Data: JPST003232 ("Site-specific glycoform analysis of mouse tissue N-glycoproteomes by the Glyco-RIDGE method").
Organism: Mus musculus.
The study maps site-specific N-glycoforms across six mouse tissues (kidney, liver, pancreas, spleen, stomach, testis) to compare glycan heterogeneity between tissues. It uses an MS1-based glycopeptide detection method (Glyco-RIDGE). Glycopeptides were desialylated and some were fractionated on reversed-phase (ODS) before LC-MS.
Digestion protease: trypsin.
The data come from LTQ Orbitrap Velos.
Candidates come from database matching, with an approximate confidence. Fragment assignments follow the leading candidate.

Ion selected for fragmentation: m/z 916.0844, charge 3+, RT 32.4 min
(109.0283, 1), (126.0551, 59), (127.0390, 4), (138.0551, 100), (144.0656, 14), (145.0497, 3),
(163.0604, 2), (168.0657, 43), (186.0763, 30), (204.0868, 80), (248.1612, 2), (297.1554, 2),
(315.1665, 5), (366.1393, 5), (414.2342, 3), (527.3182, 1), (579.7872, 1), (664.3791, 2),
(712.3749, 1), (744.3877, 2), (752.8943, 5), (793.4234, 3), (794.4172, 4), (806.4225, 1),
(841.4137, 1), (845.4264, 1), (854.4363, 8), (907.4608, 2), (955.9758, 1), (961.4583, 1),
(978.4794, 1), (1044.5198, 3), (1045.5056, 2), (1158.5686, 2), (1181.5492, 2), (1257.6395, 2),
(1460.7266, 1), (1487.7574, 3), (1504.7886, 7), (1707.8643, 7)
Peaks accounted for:
ion	m/z
y2	248.1612
y7	712.3749
y8	841.4137
y9	978.4794
b3	315.1665
b4	414.2342
b5	527.3182
b6	664.3791
b7	793.4234
b9	907.4608
b10	1044.5198
b11	1158.5686
b11^2	579.7872
b12	1257.6395
y9-NH3	961.4583
b3-H2O	297.1554
HexNAc fragment oxonium	138.0551
HexNAc fragment oxonium	144.0656
HexNAc-2H2O oxonium	168.0657
HexNAc-H2O oxonium	186.0763
HexNAc oxonium	204.0868
HexHexNAc oxonium	366.1393
Y0^2	752.8943
Y1^2	854.4363
Y2^2	955.9758
Y0	1504.7886
Y1	1707.8643
Ranking:
1. VSQVLHEGGHNVTK carrying about 1241 Da of N-glycan of unsettled composition | 0.90